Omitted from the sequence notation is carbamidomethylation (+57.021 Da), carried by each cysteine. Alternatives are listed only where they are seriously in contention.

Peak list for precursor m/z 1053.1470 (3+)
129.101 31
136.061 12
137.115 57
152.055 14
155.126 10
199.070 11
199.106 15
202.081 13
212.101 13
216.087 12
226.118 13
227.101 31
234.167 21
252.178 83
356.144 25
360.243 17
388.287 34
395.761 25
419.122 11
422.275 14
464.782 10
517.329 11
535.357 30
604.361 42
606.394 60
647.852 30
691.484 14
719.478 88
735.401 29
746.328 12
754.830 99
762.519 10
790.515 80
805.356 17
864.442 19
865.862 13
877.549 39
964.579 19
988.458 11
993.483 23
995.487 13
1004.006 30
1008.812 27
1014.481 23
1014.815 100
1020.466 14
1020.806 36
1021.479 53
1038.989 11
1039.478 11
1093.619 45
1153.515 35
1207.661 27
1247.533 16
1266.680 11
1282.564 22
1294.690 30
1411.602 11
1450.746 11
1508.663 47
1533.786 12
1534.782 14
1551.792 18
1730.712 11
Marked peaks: y12²⁺ (754.830), b7 (719.478), y2 (252.178), b8 (790.515), b6 (606.394), y1-H2O (137.115), y12 (1508.663), b11 (1093.619), y5 (604.361), b9 (877.549), y9 (1153.515), y3 (388.287), internal PE (227.101), b5 (535.357), b13 (1294.690), b13²⁺ (647.852), y6 (735.401), b12 (1207.661), internal PEE (356.144), b8²⁺ (395.761), y8 (993.483), y10 (1282.564), y2-H2O (234.167), y7 (864.442), b10 (964.579), b16-H3PO4 (1551.792), b7²⁺ (360.243), y13²⁺ (805.356), internal TP (199.106), b4 (422.275), a7 (691.484), internal NS (202.081), y11 (1411.602), b15-H3PO4 (1450.746), internal EEC (419.122), y4 (517.329), a8 (762.519), y1 (155.126)
Proposed peptide: R[+10.0083]LAALALASSENSSS[+79.9663]TPEECEEMSEK[+8.0142]PK[+8.0142] [0.45] / R[+10.0083]LAALALASSENSS[+79.9663]STPEECEEMSEK[+8.0142]PK[+8.0142] [0.25] / R[+10.0083]LAALALASSENSSST[+79.9663]PEECEEMSEK[+8.0142]PK[+8.0142] [0.25]
The doubt is over which residue is modified.
From protein: Nucleolar protein 56 (NOP56, O00567)
Organism: Homo sapiens
Observed mass: 3156.419 Da

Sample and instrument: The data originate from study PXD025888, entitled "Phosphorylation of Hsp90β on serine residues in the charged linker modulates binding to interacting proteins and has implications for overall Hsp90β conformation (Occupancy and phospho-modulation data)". In terms of species, the sample is from Homo sapiens. The instrument used was Orbitrap Fusion.